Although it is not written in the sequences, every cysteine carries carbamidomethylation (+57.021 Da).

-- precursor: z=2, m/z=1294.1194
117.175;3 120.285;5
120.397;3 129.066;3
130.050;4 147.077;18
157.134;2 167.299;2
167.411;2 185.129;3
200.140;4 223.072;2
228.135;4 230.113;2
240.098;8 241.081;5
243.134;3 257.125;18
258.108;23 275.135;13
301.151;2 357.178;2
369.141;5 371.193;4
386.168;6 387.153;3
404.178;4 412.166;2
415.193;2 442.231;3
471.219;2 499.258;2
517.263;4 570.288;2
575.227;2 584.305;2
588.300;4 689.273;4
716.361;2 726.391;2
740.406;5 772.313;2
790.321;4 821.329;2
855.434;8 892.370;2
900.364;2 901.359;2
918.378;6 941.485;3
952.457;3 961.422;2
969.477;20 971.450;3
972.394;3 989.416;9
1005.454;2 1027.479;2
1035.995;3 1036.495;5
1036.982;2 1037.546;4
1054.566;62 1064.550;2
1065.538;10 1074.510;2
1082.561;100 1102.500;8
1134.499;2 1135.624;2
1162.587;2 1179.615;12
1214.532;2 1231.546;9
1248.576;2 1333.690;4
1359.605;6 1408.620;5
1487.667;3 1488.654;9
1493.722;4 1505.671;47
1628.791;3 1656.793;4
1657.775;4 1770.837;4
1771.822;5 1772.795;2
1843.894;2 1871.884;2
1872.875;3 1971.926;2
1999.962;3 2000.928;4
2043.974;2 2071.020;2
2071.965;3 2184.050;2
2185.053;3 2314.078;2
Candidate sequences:
* NLENIRDNLPPGCYNTQALEQQ | 99%
Elemental formula: C108H171N33O39S; Theoretical neutral mass: 2586.2133 Da; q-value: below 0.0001; Organism: Homo sapiens; Neutral mass: 2586.224 Da; Residues the ladder does not order: N1-L2, P11-G12
Fragment ions: 147.077 -> y1 +Q | 275.135 -> y2 +Q | 404.178 -> y3 +E | 517.263 -> y4 +L | 588.300 -> y5 +A | 716.361 -> y6 +Q | 1408.620 -> y12 | 1505.671 -> y13 +P | 228.135 -> b2 +NL | 357.178 -> b3 +E | 471.219 -> b4 +N | 584.305 -> b5 +I | 740.406 -> b6 +R | 855.434 -> b7 +D | 969.477 -> b8 +N | 1082.561 -> b9 +L | 1179.615 -> b10 +P | 1333.690 -> b12 +PG | 1493.722 -> b13 +C | 1656.793 -> b14 +Y | 1770.837 -> b15 +N | 1871.884 -> b16 +T | 1035.995 -> b18^2 +QA | 2184.050 -> b19 +L | 129.066 -> y1-H2O | 130.050 -> y1-NH3 | 257.125 -> y2-H2O | 258.108 -> y2-NH3 | 386.168 -> y3-H2O | 387.153 -> y3-NH3 | 499.258 -> y4-H2O | 570.288 -> y5-H2O | 1487.667 -> y13-H2O | 1488.654 -> y13-NH3 | 952.457 -> b8-NH3 | 1064.550 -> b9-H2O | 1065.538 -> b9-NH3 | 1162.587 -> b10-NH3 | 1027.479 -> b18-NH3^2 | 200.140 -> a2 | 941.485 -> a8 | 1054.566 -> a9 | 1628.791 -> a14 | 157.134 -> int. AL-CO | 185.129 -> int. AL | 230.113 -> int. TQ | 243.134 -> int. LE | 301.151 -> int. TQA | 371.193 -> int. LEQ | 412.166 -> int. PPGC | 415.193 -> int. NTQA | 442.231 -> int. QALE | 575.227 -> int. PPGCY | 689.273 -> int. PPGCYN | 1036.495 -> b18^2 iso1 | 1872.875 -> b16 iso1 | 2185.053 -> b19 iso1

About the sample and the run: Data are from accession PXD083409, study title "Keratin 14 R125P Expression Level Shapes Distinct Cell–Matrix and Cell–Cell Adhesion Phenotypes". This sample is of Homo sapiens origin. Experimental condition: material: integrin adhesion complexes from keratinocytes; time: 72 h culture; extract: DTBP-crosslinked integrin adhesion complex isolation, in-gel trypsin digestion. enzyme=trypsin. These spectra were measured on Q Exactive HF.